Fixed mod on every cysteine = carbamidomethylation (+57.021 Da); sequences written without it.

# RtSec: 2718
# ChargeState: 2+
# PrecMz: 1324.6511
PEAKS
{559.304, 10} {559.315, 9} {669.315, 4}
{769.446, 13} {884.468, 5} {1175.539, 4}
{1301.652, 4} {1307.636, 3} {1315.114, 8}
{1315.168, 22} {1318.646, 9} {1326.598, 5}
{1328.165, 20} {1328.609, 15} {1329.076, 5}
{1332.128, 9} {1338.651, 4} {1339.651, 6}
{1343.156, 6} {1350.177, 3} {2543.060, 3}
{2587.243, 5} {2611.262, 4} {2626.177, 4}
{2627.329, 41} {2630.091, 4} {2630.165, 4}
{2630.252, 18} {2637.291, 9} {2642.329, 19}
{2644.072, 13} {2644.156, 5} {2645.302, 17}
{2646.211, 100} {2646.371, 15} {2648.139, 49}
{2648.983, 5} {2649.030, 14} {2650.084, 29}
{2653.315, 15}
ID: NPELSQTQNYGLANYADPIPSVEK - 60%
Measured neutral mass: 2647.288 Da
Marked peaks:
1328.609,b12-NH3
769.446,y7
559.304,y5
884.468,y8
1175.539,b10
669.315,b6

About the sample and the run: The sample derives from Chryseobacterium nematophagum. Sample conditions: material: culture supernatant (secreted proteins); time: overnight culture; extract: TCA precipitation. The peptides result from digestion with trypsin. Acquisition was done on timsTOF HT.